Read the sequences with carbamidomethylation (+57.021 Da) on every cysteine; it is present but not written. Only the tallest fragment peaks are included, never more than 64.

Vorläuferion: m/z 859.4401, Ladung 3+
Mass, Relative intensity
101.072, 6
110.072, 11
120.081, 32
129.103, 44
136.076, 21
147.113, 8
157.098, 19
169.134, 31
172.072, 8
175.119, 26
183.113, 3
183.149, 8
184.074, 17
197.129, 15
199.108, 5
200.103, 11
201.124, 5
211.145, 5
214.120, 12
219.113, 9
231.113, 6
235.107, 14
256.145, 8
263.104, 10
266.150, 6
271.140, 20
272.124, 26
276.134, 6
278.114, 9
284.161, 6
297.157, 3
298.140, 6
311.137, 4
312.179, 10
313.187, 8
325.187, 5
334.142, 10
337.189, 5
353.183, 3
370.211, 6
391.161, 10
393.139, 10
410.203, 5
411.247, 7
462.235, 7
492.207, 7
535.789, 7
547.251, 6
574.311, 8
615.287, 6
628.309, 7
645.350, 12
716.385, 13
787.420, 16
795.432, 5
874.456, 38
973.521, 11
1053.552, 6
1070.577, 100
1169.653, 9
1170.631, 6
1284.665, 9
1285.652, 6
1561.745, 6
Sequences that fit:
#1 GVDFAGVNGVVNYDVPVSAAAYVHR | 90%
Molecular formula: C116H174N32O35; Theoretical neutral mass: 2575.2819 Da; Error: +6.4 ppm; Share of listed intensity explained: 81%; Bonds covered: 15 of 24; From protein: ATP-dependent RNA helicase rok1 (drh-16, Q7SFC8); Species: Neurospora crassa; Neutral mass: 2575.298 Da; Residues the ladder does not order: G1-V2, F4-G6, V7-Y13
Ion assignments:
110.072  imm. H
120.081  imm. F
129.103  a2
136.076  imm. Y
157.098  b2
169.134  int VP-CO
172.072  int NG
175.119  y1
197.129  int VP
214.120  int VN
219.113  int FA
235.107  int AY
263.104  int DF
266.150  int PVS-H2O
271.140  int GVN
272.124  b3
276.134  int FAG
278.114  int NY
284.161  int PVS
312.179  y2
313.187  int VVN
334.142  int DFA
370.211  int VNGV
391.161  int DFAG
393.139  int NYD
411.247  y3
492.207  int VNYD
535.789  y10++
547.251  b6
574.311  y4
628.309  b7-H2O
645.350  y5
716.385  y6
787.420  y7
874.456  y8
973.521  y9
1053.552  y10-NH3
1070.577  y10
1169.653  y11
1284.665  y12

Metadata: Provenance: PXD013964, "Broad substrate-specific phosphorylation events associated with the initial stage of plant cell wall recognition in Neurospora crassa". Sample source (organism): Neurospora crassa. The sample: strain: FGSC 2489; genotype: wild type; medium: Vogel's salts, pre-grown on 2% sucrose; treatment: D-xylose; dose: 2 mM; time: 2 minute. Proteins were cut into peptides with trypsin. The instrument in this experiment was Q Exactive.